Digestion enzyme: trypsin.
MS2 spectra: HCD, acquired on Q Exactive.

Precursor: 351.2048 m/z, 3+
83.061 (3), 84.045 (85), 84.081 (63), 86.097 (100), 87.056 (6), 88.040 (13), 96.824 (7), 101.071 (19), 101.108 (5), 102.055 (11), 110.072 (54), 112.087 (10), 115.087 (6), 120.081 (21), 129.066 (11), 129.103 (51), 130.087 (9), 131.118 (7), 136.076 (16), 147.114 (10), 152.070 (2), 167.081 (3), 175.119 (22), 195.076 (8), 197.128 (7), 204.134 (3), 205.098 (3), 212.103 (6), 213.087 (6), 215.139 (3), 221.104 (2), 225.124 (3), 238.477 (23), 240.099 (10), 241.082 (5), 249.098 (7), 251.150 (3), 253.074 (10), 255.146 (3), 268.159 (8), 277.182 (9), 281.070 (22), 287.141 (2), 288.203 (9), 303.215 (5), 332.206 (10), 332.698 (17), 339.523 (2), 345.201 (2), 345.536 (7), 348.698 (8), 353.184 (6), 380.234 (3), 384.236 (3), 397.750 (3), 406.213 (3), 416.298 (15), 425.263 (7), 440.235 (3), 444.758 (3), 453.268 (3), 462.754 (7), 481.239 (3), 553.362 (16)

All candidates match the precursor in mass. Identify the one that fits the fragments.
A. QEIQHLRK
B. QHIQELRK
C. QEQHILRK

A fits best. b and y ions matched to peaks: 6 for A, 3 for B and 4 for C.

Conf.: 99%
Fragment annotation: {"imm. L/I": 86.097, "imm. E-H2O": 84.045, "imm. K-NH3": 84.081, "imm. H": 110.072, "y1-H2O": 129.103, "a1": 101.071, "y5-NH3^2": 332.698, "y4": 553.362, "y3": 416.298, "imm. E": 102.055, "y1": 147.114, "b2-H2O": 240.099, "imm. R-NH3": 112.087, "y4^2": 277.182, "y1-NH3": 130.087, "prec-NH3^3": 345.536, "b3-H2O": 353.184, "y2": 303.215, "b2-NH3": 241.082, "imm. K": 101.108, "b4-H2O": 481.239, "y7-H2O^2": 453.268, "y6^2": 397.750, "prec-H2O^3": 345.201}